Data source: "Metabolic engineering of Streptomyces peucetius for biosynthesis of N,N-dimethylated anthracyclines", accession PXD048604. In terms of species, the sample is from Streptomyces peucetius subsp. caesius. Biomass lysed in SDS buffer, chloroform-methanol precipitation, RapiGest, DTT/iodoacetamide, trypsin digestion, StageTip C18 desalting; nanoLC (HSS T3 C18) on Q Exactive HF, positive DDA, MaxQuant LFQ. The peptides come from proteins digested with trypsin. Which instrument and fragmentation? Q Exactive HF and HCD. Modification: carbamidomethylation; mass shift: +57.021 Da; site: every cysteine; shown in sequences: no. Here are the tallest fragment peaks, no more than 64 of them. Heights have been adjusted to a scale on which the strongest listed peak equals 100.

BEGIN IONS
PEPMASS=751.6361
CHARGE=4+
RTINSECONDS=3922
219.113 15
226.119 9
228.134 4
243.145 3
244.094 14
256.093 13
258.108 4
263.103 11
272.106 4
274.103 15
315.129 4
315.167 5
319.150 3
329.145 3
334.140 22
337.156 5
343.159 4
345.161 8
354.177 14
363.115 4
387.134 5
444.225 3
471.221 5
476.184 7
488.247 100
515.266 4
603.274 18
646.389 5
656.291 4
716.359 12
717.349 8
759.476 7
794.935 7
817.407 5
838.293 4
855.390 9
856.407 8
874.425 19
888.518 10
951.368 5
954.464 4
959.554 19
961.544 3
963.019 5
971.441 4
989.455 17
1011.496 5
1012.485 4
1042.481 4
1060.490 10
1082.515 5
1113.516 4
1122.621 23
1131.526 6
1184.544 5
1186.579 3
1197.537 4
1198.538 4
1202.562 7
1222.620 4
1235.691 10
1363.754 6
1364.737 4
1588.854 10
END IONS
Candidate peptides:
* AFDAGVANFWHAQPQQLYAELTRLEK - 0.90
PTMs: none | Error: +3.8 ppm | Share of listed intensity explained: 31% | Bonds covered: 11 of 25 | Neutral mass: 3002.515 Da
Interpreted peaks: 219.113 b2, 228.134 AGV internal, 244.094 DAG internal, 334.140 b3, 343.159 DAGV internal, 354.177 QPQ internal, 646.389 y5, 759.476 y6, 794.935 y13^2, 888.518 y7, 959.554 y8, 963.019 y16^2, 1122.621 y9, 1198.538 b11-H2O, 1235.691 y10, 1363.754 y11, 1588.854 y13
Probably co-isolated: DASMAMCALVAAADGTIDPSER (3+), giving 274.103 b3, 476.184 b5, 488.247 y4, 603.274 y5, 716.359 y6, 817.407 y7, 838.293 b8, 874.425 y8, 951.368 b9, 989.455 y9, 1060.490 y10, 1131.526 y11, 1202.562 y12